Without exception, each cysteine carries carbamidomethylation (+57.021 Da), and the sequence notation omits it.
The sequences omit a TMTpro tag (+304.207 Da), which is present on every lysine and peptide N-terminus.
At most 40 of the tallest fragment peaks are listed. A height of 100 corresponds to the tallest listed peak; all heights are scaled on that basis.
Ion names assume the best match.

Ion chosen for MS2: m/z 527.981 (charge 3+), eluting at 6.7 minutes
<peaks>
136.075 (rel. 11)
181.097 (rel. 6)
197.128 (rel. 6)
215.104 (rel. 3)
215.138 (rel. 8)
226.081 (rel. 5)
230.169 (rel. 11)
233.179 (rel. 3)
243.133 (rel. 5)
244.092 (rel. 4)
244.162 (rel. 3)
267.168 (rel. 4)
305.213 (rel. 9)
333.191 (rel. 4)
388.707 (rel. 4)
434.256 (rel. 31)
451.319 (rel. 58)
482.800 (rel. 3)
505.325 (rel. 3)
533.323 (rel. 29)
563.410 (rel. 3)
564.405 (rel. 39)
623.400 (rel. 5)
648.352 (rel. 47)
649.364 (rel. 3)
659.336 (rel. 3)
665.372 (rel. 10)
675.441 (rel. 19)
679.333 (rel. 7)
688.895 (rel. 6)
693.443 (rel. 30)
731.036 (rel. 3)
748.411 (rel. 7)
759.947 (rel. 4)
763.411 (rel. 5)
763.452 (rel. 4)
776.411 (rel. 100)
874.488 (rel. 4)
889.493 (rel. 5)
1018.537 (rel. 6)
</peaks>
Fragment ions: internal VD (215.104), internal IE-CO (215.138), internal IE (243.133), internal DQ (244.092), tag ion (305.213), b1 (434.256), y1 (451.319), a2 (505.325), b2 (533.323), y2 (564.405), b3 (648.352), y3-H2O (675.441), y3 (693.443), a4 (748.411), b4 (776.411), b5 (889.493), b6 (1018.537)
Best match: EVDQIELK [99%]
Chemical formula: C58[13C]14H122N12[15N]4O22; Calculated monoisotopic mass: 1580.9271 Da; Explained intensity: 77%; Protein match: Exocyst complex component 1 (EXOC1, Q9NV70); Measured neutral mass: 1580.921 Da; Residues whose order the peaks leave open: none

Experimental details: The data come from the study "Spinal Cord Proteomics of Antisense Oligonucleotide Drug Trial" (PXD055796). The sample derives from Homo sapiens. Sample conditions: run type: fraction series; material: spinal cord tissue; extract: high-pH reversed-phase peptide fraction; fraction: 62. Digestion protease: trypsin. Tandem mass spectra were obtained on Orbitrap Astral by means of HCD fragmentation.